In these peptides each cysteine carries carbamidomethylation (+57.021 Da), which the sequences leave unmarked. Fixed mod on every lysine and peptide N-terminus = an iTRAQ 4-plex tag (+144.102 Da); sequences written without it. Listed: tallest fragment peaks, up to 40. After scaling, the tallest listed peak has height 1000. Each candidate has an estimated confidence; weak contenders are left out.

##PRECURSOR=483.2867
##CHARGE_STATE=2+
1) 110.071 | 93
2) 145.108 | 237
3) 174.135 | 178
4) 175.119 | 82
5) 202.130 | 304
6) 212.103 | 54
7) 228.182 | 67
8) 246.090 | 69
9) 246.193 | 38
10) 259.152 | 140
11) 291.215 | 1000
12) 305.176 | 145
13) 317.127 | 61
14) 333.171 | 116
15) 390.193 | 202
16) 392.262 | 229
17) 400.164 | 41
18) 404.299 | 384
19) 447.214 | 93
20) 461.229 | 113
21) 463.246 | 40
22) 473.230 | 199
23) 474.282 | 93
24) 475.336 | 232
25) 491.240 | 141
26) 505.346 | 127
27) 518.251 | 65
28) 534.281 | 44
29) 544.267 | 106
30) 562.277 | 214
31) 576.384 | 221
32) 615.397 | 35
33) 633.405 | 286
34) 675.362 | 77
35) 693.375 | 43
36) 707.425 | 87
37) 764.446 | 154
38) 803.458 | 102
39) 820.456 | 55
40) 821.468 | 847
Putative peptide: GMGTALK (confident, 99%)
Mods: only the fixed ones
Error: -3.2 ppm
Bond coverage: 6 of 6
Source protein: Prohibitin-2 (Phb2, O35129)
Position in protein: 18-24
Taxon: Mus musculus
Stretches of unproven order: none
Fragment matches: y1 291.215; y2 404.299; y3 475.336; y4 576.384; y5 633.405; y6 764.446; b1 202.130; b2 333.171; b3 390.193; b4 491.240; b5 562.277; b6 675.362; y5-18 615.397; b4-18 473.230; b5-18 544.267; a1 174.135; a2 305.176; a4 463.246; a5 534.281; parent-18^2 474.282; cleaved tag 145.108

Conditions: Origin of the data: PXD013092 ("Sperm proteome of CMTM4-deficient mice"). Biological source: Mus musculus. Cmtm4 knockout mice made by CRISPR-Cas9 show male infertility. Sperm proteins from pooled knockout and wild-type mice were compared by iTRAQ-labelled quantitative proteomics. Sample conditions: material: sperm; itraq mix: Cmtm4 knockout and wild type. Protease: trypsin. MS instrument: Q Exactive.